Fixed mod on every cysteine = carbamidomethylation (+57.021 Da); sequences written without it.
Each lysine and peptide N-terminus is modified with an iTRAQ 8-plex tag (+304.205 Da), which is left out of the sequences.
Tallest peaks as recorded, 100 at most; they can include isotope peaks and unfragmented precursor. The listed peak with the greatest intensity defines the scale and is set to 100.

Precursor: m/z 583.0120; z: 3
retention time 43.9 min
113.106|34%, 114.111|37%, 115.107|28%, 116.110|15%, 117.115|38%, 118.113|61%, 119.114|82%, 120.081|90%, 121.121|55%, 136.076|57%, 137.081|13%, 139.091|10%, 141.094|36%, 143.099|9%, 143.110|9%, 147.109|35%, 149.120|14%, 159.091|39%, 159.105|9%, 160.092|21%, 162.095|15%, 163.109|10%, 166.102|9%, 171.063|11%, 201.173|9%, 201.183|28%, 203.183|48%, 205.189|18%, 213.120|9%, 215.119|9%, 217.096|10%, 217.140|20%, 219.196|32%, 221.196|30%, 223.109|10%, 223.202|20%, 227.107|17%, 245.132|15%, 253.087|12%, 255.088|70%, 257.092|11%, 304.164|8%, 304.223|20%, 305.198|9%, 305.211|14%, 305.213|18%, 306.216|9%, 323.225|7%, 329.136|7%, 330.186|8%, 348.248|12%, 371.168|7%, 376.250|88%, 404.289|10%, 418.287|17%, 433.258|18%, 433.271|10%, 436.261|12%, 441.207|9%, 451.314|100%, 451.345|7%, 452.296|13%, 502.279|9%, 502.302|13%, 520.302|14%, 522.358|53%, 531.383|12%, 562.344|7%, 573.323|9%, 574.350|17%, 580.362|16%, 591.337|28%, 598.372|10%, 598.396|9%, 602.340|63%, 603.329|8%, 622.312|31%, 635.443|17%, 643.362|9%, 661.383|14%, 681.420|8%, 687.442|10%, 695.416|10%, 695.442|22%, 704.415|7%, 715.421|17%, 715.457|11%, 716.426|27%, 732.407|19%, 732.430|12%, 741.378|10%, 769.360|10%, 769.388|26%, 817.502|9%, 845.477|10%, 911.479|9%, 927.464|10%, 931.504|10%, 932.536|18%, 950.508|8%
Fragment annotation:
mz,ion
451.314,y(1)+ +K
522.358,y(2)+ +A
635.443,y(3)+ +I
376.250,b(1)+ +A
602.340,b(3)+ +PE
715.421,b(4)+ +L
931.504,b(6)-H2O+
348.248,a(1)+
574.350,a(3)+
136.076,imm. Y
305.213,intact tag
113.106,reporter ion
114.111,reporter ion
115.107,reporter ion
116.110,reporter ion
117.115,reporter ion
118.113,reporter ion
119.114,reporter ion
121.121,reporter ion
137.081,imm. Y M+1
Candidates, best first: {"APELFSYIAK": "99%"}
Theoretical neutral mass: 1746.0177 Da
Mass error: -2.0 ppm
Explained intensity: 39%
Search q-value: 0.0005
Protein: 5'-3' exoribonuclease 1 (Xrn1, P97789)
Location: 994-1003
Taxon: Mus musculus
Neutral mass: 1746.014 Da
Order not shown by the fragments: P2-E3, F5-Y7

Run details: Sample origin: Mus musculus. Experimental condition: material: cultured fibroblast cells; time: 24 h treatment; medium: DMEM with 10% fetal bovine serum; mixed in run: normal NIH-3T3 and Ras-transformed NIH-3T3 cells treated with vehicle (DMSO), geldanamycin, PU-H71 or pochoxime A. The protease here was trypsin. Analysis was carried out on TripleTOF 5600.